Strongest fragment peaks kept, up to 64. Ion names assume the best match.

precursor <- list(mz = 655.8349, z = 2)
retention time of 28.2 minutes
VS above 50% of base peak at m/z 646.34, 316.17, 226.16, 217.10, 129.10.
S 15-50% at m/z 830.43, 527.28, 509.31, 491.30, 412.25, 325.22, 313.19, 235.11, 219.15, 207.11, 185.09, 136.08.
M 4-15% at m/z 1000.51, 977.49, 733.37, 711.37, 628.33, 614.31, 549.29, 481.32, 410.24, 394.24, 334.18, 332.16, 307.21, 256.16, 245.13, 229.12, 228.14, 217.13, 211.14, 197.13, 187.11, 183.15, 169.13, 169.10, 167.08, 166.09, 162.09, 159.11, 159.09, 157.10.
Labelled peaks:
549.29 y5
646.34 y6
733.37 y7
830.43 y8
977.49 y9
235.11 b2
334.18 b3
628.33 y6-H2O
217.10 b2-H2O
316.17 b3-H2O
207.11 a2
313.19 int SPK
325.22 int PKV
332.16 int FPS
410.24 int PSPK
412.25 int SPKV
509.31 int PSPKV
527.28 int PKVSD
Hits:
- FSVFPSPKVSDT, 0.99
Precursor mass error: -0.1 ppm; Share of listed intensity explained: 53%; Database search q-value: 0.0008; Neutral mass: 1309.655 Da

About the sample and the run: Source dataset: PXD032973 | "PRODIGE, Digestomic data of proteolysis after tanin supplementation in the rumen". Organism: Medicago x varia. The study examines how tannin supplementation affects the fate of dietary alfalfa protein along the ruminant digestive tract, using a dynamic in vitro digester under controlled conditions. Peptides and proteins released during digestion were identified by high-resolution LC-MS/MS with label-free quantitation. Digestion protocol: none (no protease).